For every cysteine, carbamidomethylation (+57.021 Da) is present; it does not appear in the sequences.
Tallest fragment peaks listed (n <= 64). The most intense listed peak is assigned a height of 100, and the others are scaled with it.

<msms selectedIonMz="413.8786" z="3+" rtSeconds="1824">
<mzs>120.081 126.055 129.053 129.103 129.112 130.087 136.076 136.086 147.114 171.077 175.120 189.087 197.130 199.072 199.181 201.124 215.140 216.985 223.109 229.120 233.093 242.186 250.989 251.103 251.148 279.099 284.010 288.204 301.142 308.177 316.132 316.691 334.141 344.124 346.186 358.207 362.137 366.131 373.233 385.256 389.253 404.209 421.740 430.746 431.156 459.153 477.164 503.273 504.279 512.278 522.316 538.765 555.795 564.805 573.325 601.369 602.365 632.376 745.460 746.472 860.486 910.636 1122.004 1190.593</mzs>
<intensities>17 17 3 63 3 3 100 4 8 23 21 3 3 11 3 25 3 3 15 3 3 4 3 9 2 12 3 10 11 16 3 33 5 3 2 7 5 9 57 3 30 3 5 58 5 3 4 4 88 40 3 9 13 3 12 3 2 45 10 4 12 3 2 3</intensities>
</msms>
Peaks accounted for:
136.076,immonium Y
504.279,y4
430.746,y7++
373.233,y6++
632.376,y5
512.278,y8++
316.691,y5++
389.253,y3
201.124,int. DL-CO
175.120,y1
308.177,y5-NH3++
223.109,int. SY-CO
555.795,y9++
279.099,int. YD
860.486,y7
199.072,b2-H2O
745.460,y6
288.204,y2
366.131,int. SYD
251.103,int. SY
362.137,b3-H2O
421.740,y7-H2O++
503.273,y8-H2O++
242.186,int. LK
477.164,b4-H2O
197.130,int. TL-H2O
233.093,int. SY-H2O
215.140,int. TL
229.120,int. DL
189.087,a2
Sequence: ESYDLKDTLR
Match confidence: almost certain
Lower-ranked matches: nothing close
Modifications: none; Theoretical neutral mass: 1238.6143 Da; Mass error: -0.3 ppm; Bond coverage: 9 of 9; Observed mass: 1238.614 Da

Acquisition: Material from Homo sapiens was analysed. Tandem mass spectra were obtained by HCD.